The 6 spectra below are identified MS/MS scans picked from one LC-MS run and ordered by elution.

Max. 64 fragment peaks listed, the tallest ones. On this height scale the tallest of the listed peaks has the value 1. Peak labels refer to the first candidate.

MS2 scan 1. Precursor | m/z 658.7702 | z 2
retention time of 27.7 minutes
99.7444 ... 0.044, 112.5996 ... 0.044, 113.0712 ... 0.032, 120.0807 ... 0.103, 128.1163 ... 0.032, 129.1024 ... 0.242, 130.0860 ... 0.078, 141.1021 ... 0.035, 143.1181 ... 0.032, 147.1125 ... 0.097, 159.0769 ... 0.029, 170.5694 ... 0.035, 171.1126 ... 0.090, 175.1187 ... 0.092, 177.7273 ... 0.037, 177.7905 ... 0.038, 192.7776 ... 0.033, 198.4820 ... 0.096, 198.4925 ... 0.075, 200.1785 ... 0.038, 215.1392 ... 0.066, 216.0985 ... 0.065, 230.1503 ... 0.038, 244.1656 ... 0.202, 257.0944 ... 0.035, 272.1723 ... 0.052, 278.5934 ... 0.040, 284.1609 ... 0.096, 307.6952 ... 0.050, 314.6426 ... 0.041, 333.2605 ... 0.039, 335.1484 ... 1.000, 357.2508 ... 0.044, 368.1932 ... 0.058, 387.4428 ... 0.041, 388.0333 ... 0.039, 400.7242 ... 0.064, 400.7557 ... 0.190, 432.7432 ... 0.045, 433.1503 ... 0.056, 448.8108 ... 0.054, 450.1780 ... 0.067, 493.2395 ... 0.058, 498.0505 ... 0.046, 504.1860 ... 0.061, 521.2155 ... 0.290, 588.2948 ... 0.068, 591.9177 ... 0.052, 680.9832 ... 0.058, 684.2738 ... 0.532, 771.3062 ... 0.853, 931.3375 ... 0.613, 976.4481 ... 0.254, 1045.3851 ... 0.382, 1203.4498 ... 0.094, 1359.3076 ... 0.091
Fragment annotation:
* 175.1187 = y1 +R
* 335.1484 = y2 +C[Carbamidomethyl]
* 450.1780 = y3 +D
* 521.2155 = y4 +A
* 684.2738 = y5 +Y
* 771.3062 = y6 +S
* 931.3375 = y7 +C[Carbamidomethyl]
* 1045.3851 = y8 +N
* 1203.4498 = y10 +GT
* 171.1126 = b2 +LG
* 433.1503 = y3-NH3
* 504.1860 = y4-NH3
* 368.1932 = b4-H2O
* 143.1181 = a2
* 244.1656 = a3
* 159.0769 = internal GT
* 216.0985 = internal TN
Sequences that fit:
- LGTNC[Carbamidomethyl]SYADC[Carbamidomethyl]R (secure, 99%)
Chemical formula: C51H81N17O20S2 | Neutral mass: 1315.526 Da | Order not shown by the fragments: none

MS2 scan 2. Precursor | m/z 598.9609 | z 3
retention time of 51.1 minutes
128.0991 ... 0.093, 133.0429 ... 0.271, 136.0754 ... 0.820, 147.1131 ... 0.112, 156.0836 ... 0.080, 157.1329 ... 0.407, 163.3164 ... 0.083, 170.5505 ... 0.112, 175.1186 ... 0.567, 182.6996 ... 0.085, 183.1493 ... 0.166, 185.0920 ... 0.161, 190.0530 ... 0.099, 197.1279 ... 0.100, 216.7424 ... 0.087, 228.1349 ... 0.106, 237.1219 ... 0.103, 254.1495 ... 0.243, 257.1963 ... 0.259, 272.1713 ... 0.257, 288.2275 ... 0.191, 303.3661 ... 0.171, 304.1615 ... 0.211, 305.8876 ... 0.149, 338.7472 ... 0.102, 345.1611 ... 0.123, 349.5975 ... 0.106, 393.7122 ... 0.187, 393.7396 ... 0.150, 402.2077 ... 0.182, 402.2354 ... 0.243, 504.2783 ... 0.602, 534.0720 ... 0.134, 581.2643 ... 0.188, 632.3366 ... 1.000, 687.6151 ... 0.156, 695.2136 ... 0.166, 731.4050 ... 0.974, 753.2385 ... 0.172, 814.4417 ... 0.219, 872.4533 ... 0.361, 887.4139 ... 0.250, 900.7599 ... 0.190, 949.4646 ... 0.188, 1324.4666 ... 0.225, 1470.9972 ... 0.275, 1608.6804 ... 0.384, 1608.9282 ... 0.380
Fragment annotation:
* 175.1186 = y1 +R
* 304.1615 = y2 +E
* 504.2783 = y4 +SI
* 632.3366 = y5 +Q
* 731.4050 = y6 +V
* 345.1611 = b3 +ALC[Carbamidomethyl]
* 814.4417 = y7-CH4SO
* 157.1329 = a2
* 133.0429 = immonium C(cam)
Sequences that fit:
- ALC[Carbamidomethyl]TITDAAM[Oxidation]VQSIER (probable, 90%)
Chemical formula: C73H127N21O27S2 | Neutral mass: 1793.861 Da | Order not shown by the fragments: A1-C3, T4-M10, S13-I14

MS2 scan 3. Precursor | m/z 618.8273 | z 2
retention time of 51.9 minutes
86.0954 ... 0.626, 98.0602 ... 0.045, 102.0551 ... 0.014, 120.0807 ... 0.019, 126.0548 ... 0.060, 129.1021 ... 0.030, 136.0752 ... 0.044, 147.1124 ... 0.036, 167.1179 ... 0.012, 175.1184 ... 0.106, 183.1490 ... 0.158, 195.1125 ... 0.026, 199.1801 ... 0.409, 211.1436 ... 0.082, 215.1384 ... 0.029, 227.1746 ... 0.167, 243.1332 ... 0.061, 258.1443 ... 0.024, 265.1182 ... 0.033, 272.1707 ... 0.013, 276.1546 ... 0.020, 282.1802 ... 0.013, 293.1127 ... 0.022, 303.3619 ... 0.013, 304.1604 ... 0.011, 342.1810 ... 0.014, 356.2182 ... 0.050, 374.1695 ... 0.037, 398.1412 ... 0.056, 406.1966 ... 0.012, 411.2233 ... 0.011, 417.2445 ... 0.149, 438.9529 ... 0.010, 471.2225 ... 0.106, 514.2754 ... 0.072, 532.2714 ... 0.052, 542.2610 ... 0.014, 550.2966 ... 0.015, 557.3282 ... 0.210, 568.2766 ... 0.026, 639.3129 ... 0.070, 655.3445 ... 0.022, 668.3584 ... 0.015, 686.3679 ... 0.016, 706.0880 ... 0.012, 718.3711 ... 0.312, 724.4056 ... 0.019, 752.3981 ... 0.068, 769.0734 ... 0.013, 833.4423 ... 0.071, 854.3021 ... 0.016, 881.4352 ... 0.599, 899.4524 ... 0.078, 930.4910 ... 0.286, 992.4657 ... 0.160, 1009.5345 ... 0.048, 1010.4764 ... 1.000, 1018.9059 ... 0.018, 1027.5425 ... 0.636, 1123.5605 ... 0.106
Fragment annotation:
* 175.1184 = y1 +R
* 304.1604 = y2 +E
* 417.2445 = y3 +L
* 532.2714 = y4 +D
* 718.3711 = y6 +VS
* 881.4352 = y7 +Y
* 1010.4764 = y8 +E
* 1123.5605 = y9 +I
* 227.1746 = b2 +II
* 356.2182 = b3 +E
* 992.4657 = y8-H2O
* 199.1801 = a2
* 215.1384 = internal IE-CO
* 243.1332 = internal IE
* 265.1182 = internal EY-CO
* 293.1127 = internal EY
* 406.1966 = internal IEY
* 86.0954 = immonium L/I
* 102.0551 = immonium E
* 136.0752 = immonium Y
Sequences that fit:
- IIEYVSDLER (secure, 99%)
Chemical formula: C55H89N13O19 | Neutral mass: 1235.640 Da | Order not shown by the fragments: V5-S6
Probably co-isolated: LPPPFEPAIEK/2 at m/z 619.34, with y1 147.1124, b2 211.1436, y2 276.1546, y5 557.3282, y6 686.3679, y7 833.4423, y8 930.4910, y9 1027.5425

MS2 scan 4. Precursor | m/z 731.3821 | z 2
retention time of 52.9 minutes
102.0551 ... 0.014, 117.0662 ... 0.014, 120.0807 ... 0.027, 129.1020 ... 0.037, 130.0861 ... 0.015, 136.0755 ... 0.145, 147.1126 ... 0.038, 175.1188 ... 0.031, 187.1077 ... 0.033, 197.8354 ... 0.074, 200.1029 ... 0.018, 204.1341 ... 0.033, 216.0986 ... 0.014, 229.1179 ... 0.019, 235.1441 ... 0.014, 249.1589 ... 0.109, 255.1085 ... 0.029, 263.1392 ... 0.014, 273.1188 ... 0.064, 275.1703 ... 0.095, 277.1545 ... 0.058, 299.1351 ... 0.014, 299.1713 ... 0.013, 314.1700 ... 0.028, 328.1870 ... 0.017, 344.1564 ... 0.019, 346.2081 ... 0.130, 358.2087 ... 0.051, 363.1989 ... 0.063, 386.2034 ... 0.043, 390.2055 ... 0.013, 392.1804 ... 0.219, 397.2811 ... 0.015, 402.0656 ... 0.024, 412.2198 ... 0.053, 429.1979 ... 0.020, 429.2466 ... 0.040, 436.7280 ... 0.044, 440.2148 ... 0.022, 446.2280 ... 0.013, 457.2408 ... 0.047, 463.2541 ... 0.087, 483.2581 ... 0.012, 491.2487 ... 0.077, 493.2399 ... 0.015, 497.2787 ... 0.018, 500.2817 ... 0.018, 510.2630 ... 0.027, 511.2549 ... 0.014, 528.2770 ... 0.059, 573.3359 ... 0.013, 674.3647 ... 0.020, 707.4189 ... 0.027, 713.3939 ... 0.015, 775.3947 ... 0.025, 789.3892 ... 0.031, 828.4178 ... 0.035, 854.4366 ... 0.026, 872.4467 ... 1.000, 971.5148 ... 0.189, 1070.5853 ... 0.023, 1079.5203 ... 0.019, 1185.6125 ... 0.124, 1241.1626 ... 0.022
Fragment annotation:
* 175.1188 = y1 +R
* 363.1989 = y3 +ST
* 775.3947 = y7
* 872.4467 = y8 +P
* 436.7280 = y8++
* 971.5148 = y9 +V
* 1070.5853 = y10 +V
* 1185.6125 = y11 +D
* 277.1545 = b2 +YL
* 392.1804 = b3 +D
* 491.2487 = b4 +V
* 854.4366 = y8-H2O
* 249.1589 = a2
* 463.2541 = a4
* 229.1179 = internal LD
* 314.1700 = internal DVV
* 328.1870 = internal LDV
* 136.0755 = immonium Y
Sequences that fit:
- YLDVVPPVTDSTR (secure, 99%)
Chemical formula: C65H104N16O22 | Neutral mass: 1460.750 Da | Order not shown by the fragments: Y1-L2, P7-D10, S11-T12

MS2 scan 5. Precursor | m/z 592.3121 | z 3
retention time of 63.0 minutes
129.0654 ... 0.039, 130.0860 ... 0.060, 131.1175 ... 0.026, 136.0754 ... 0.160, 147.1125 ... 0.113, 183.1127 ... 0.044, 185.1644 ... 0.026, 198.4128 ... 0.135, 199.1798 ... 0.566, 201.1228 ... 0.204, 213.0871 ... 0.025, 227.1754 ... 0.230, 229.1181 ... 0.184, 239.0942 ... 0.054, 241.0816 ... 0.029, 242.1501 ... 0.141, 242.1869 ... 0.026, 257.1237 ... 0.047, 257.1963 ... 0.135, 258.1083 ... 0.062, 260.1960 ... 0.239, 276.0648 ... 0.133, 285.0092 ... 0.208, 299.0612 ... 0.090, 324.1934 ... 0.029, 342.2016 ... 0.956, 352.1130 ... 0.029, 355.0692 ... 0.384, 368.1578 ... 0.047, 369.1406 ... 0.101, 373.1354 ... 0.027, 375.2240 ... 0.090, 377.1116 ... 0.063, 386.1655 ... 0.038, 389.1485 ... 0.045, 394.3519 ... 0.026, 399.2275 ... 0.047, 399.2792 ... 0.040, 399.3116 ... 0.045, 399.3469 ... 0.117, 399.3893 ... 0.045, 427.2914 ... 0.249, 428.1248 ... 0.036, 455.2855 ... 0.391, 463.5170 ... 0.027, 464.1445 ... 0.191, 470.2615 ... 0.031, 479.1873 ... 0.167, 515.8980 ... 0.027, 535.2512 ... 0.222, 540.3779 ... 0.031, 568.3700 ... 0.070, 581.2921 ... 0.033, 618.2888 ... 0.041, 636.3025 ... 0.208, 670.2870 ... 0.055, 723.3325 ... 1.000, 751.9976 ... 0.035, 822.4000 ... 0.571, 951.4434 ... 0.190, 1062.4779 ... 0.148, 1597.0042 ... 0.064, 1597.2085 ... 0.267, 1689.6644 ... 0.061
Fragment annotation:
* 147.1125 = y1 +K
* 260.1960 = y2 +L
* 375.2240 = y3 +D
* 535.2512 = y4 +C[Carbamidomethyl]
* 636.3025 = y5 +T
* 723.3325 = y6 +S
* 822.4000 = y7 +V
* 951.4434 = y8 +E
* 227.1754 = b2 +LI
* 342.2016 = b3 +D
* 455.2855 = b4 +I
* 568.3700 = b5 +I
* 130.0860 = y1-NH3
* 242.1869 = y2-H2O
* 618.2888 = y5-H2O
* 1062.4779 = y9-NH3
* 324.1934 = b3-H2O
* 199.1798 = a2
* 427.2914 = a4
* 540.3779 = a5
* 201.1228 = internal ID-CO
* 229.1181 = internal ID
* 242.1501 = internal IQ
* 257.1237 = internal QQ
* 258.1083 = internal QE
* 276.0648 = internal C[Carbamidomethyl]D
* 368.1578 = internal QQE-H2O
* 377.1116 = internal TC[Carbamidomethyl]D
* 386.1655 = internal QQE
* 389.1485 = internal C[Carbamidomethyl]DL
* 464.1445 = internal STC[Carbamidomethyl]D
* 470.2615 = internal DIIQ
Sequences that fit:
- LIDIIQQEVSTC[Carbamidomethyl]DLK (secure, 99%)
Chemical formula: C76H131N19O27S | Neutral mass: 1773.914 Da | Order not shown by the fragments: none

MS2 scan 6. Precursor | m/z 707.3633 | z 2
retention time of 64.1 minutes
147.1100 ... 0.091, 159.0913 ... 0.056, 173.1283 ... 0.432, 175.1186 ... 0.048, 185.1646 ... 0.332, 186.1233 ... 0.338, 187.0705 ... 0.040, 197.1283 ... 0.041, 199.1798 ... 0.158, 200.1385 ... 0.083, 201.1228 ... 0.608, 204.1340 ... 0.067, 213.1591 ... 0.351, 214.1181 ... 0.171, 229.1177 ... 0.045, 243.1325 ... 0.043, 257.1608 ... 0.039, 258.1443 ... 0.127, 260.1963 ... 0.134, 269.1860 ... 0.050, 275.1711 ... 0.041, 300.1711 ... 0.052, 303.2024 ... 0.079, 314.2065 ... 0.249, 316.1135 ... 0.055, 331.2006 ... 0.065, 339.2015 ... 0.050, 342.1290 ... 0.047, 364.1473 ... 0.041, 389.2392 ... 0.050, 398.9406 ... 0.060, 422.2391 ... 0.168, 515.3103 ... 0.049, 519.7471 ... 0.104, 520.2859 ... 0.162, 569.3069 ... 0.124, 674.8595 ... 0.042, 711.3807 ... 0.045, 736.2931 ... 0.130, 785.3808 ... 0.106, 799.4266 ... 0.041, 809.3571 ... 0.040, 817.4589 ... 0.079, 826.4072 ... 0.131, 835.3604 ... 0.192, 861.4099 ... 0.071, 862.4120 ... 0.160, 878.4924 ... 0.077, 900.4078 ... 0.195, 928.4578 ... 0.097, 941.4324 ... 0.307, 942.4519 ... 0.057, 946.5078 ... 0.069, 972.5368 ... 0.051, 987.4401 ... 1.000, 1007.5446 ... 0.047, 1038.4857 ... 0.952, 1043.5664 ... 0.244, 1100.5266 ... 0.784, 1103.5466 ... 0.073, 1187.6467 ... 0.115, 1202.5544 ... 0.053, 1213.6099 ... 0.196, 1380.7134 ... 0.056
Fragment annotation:
* 147.1100 = y1 +K
* 275.1711 = y2 +Q
* 422.2391 = y3 +F
* 569.3069 = y4 +F
* 785.3808 = y6 +SE
* 900.4078 = y7 +D
* 987.4401 = y8 +S
* 1100.5266 = y9 +L
* 1213.6099 = y10 +I
* 201.1228 = b2 +SL
* 314.2065 = b3 +I
* 257.1608 = y2-H2O
* 258.1443 = y2-NH3
* 173.1283 = a2
* 364.1473 = internal SEF
Sequences that fit:
- SLILSDSEFFQK (secure, 99%)
Chemical formula: C65H100N14O21 | Neutral mass: 1412.712 Da | Order not shown by the fragments: S1-L2, S7-E8

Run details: Sample species: Schistosoma mansoni. Sample details: material: esophageal fragment of adult worm; time: adult, 45 days after mouse infection. Proteolysis was carried out with trypsin. Acquired on Q Exactive HF.